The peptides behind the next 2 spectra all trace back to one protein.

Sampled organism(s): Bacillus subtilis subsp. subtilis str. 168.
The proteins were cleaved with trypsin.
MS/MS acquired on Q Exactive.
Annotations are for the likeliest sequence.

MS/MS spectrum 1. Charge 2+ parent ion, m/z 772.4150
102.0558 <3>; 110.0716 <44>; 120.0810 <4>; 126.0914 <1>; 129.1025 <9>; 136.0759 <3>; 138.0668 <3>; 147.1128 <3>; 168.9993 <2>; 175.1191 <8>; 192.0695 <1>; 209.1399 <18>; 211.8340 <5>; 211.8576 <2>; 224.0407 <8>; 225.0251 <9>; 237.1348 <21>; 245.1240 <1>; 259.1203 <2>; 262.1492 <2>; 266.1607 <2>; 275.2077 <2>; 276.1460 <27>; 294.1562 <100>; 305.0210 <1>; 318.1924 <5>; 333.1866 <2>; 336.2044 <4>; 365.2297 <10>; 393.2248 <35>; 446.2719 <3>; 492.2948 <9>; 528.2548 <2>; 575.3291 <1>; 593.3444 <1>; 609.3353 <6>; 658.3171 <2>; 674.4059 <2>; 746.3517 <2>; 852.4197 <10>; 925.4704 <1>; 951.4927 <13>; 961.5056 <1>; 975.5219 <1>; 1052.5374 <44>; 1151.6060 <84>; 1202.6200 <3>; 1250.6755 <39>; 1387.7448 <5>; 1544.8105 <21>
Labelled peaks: 175.1191 -> y1+ +R | 262.1492 -> y2+ +S | 333.1866 -> y3+ +A | 446.2719 -> y4+ +L | 609.3353 -> y5+ +Y | 852.4197 -> y7+ +NE | 951.4927 -> y8+ +V | 1052.5374 -> y9+ +T | 1151.6060 -> y10+ +V | 1250.6755 -> y11+ +V | 1387.7448 -> y12+ +H | 294.1562 -> b3+ +GVH | 393.2248 -> b4+ +V | 492.2948 -> b5+ +V | 593.3444 -> b6+ +T | 245.1240 -> y2-NH3+ | 276.1460 -> b3-H2O+ | 575.3291 -> b6-H2O+ | 129.1025 -> a2+ | 266.1607 -> a3+ | 365.2297 -> a4+ | 209.1399 -> int(VH-CO) | 237.1348 -> int(VH) | 336.2044 -> int(VHV) | 102.0558 -> immonium E | 110.0716 -> immonium H | 136.0759 -> immonium Y
Putative peptide: GVHVVTVNEYLASR (0.99)

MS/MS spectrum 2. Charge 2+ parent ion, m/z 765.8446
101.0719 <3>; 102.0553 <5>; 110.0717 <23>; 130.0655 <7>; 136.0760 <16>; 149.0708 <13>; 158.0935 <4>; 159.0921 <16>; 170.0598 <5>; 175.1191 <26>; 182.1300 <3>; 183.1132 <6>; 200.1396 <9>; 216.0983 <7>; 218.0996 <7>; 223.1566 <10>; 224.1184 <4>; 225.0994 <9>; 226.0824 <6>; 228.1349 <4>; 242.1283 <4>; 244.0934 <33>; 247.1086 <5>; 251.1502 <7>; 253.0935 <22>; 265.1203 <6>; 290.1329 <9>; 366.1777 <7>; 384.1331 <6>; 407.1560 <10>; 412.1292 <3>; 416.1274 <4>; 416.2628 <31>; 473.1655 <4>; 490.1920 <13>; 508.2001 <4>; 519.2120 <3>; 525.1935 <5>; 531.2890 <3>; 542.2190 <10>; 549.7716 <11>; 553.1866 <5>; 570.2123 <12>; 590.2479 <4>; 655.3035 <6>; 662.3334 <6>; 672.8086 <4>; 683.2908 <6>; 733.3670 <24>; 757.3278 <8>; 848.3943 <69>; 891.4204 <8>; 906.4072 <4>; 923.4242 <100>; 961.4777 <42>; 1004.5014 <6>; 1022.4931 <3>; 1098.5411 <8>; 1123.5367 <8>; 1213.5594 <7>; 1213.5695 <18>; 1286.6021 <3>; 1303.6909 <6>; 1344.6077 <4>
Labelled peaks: 175.1191 -> y1+ +R | 416.2628 -> y3+ +QL | 531.2890 -> y4+ +D | 662.3334 -> y5+ +M | 733.3670 -> y6+ +A | 848.3943 -> y7+ +D | 961.4777 -> y8+ +I | 1098.5411 -> y9+ +H | 549.7716 -> y9++ | 1213.5594 -> y10+ +D | 1344.6077 -> y11+ +M | 672.8086 -> y11++ | 570.2123 -> b4+ | 683.2908 -> b5+ +I | 158.0935 -> y1-NH3+ | 290.1329 -> a2+ | 542.2190 -> a4+ | 655.3035 -> a5+ | 757.3278 -> p-NH3++ | 216.0983 -> int(DQ-CO) | 223.1566 -> int(HI-CO) | 225.0994 -> int(DH-CO) | 244.0934 -> int(DQ) | 251.1502 -> int(HI) | 253.0935 -> int(DH) | 366.1777 -> int(DHI) | 384.1331 -> int(MDH) | 101.0719 -> immonium Q | 110.0717 -> immonium H | 159.0921 -> immonium W
Putative peptide: WMDHIDAMDQLR (0.99)

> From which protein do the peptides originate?
Protein translocase subunit SecA (secA, P28366).

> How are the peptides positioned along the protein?
GVHVVTVNEYLASR (123-136), WMDHIDAMDQLR (724-735).

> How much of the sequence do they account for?
Of the 841 residues in the protein, the peptides cover 26, or 3%.